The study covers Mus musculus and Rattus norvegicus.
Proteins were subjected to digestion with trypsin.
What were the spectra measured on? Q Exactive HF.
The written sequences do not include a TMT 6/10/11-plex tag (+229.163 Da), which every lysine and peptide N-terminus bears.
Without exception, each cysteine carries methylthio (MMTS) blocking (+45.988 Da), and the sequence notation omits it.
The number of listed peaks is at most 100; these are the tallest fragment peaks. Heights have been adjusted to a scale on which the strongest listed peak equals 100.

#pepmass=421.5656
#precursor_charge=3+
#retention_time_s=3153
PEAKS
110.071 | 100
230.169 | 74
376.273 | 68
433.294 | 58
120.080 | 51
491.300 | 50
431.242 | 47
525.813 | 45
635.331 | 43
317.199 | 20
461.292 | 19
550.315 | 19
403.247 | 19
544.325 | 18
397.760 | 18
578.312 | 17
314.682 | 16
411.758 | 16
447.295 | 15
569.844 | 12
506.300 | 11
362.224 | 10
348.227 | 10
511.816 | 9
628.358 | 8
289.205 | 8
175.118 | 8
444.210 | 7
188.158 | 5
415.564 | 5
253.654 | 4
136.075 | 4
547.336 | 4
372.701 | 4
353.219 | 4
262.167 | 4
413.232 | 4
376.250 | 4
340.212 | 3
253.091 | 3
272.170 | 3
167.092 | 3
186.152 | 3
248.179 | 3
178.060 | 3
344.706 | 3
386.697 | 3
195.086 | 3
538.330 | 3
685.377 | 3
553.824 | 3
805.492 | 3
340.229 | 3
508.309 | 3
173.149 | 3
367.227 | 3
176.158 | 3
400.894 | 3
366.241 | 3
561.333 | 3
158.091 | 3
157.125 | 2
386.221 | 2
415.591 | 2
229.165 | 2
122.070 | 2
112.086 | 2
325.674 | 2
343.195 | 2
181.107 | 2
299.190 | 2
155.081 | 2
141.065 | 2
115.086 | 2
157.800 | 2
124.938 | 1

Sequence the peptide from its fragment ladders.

Neutral precursor mass: 1261.675 Da, from m/z 421.5656 at charge 3+.

y-ion ladder, read starting at the C-terminus, from H2O plus a proton (19.018):
y1 376.273: +357.255 = K(+229.16)
y2 491.300: +115.027 = D
y3 628.358: +137.058 = H
y4 685.377: +57.019 = G
Spacing between the final y ion and MH+: 577.31 = an unread stretch

b fragments, read from the N-terminus, starting with one proton (1.007):
b1 317.199: +316.192 = S with the terminal +229.16
b2 431.242: +114.043 = N
b3 578.312: +147.070 = F
b4 635.331: +57.019 = G
(MH+ - H2O) less the final b ion: 609.34 = an unread stretch

The spectrum is assigned to SNFGHDK, calculated mass 1261.682 Da.

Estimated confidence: firm
Annotated peaks: Imm-H (110.071), Imm-F (120.080), int(GH-CO) (167.092), int(GH) (195.086), cleaved tag (230.169), int(HD) (253.091), a1 (289.205), y3^2 (314.682), b1 (317.199), y4^2 (343.195), y1 (376.273), b5^2 (386.697), a2 (403.247), b2-H2O (413.232), precursor-H2O^3 (415.564), b2 (431.242), b6^2 (444.210), y2 (491.300), a3 (550.315), b3 (578.312), y3 (628.358), b4 (635.331), y4 (685.377)